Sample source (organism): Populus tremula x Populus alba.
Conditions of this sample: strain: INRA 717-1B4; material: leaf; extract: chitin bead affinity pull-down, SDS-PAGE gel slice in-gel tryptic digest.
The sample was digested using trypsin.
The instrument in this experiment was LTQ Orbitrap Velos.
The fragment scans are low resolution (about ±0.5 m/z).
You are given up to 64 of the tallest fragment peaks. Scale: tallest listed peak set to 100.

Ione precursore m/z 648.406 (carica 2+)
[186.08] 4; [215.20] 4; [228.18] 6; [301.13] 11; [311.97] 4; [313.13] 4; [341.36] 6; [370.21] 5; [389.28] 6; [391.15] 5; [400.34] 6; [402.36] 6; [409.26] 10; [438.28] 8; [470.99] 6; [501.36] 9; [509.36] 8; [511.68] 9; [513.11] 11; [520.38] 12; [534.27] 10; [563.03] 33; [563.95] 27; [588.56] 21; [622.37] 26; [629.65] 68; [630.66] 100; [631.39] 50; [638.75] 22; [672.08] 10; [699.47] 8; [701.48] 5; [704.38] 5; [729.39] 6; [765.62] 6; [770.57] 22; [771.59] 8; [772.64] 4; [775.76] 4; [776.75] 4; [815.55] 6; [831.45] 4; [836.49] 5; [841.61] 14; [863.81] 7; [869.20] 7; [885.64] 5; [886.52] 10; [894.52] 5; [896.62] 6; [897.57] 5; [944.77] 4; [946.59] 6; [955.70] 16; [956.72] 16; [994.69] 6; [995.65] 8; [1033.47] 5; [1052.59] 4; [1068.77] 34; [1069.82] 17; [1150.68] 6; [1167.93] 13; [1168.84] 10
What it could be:
- KVINAASVIVGPK - 99%
Theoretical neutral mass: 1294.7973 Da | Intensity explained: 27% | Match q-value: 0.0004 | Order not fixed by the main ion series: S7-I9, P12-K13
Peak identities:
mz,ion
228.18,b2
301.13,y3
341.36,b3
400.34,y4
438.28,b4-NH3
509.36,b5-NH3
699.47,y7
765.62,b8-H2O
770.57,y8
771.59,y8 13C
841.61,y9
896.62,b9
955.70,y10
995.65,b10
1052.59,b11
1068.77,y11
1069.82,y11 13C
1150.68,y12-NH3
1167.93,y12
1168.84,y12 13C